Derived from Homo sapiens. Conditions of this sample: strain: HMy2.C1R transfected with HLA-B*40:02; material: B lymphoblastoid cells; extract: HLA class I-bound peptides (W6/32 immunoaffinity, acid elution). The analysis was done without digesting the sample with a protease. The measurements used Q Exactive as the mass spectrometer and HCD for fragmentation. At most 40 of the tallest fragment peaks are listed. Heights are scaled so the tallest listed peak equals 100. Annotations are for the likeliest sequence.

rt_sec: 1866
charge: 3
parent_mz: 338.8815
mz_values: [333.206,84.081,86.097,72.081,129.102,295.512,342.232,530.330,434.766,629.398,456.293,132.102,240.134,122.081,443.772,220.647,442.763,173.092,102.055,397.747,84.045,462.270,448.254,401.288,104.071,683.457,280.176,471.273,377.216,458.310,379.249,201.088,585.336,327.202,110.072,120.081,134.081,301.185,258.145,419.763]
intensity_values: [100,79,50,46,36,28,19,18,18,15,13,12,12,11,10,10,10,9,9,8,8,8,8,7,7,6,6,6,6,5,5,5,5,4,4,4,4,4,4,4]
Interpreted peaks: y(1) (132.10) | y(3) (401.29) | y(4) (530.33) | y(5) (629.40) | y(6)²⁺ (379.25) | y(7)²⁺ (443.77) | b(2) (258.15) | y(7)-H2O²⁺ (434.77) | b(2)-H2O (240.13) | b(6)-NH3²⁺ (377.22) | precursor-NH3³⁺ (333.21) | imm V (72.08) | imm E-H2O (84.05) | imm K-NH3 (84.08) | imm L/I (86.10) | imm E (102.06)
Proposed peptide: KEKVERIL (near certain)
PTMs: none; Precursor mass error: -0.6 ppm; Bond coverage: 6 of 7; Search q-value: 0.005; Source protein: T-complex protein 1 subunit beta (CCT2, P78371); Protein positions: 276-283; Taxon: Homo sapiens; Measured neutral mass: 1013.623 Da; Order not fixed by the main ion series: R6-I7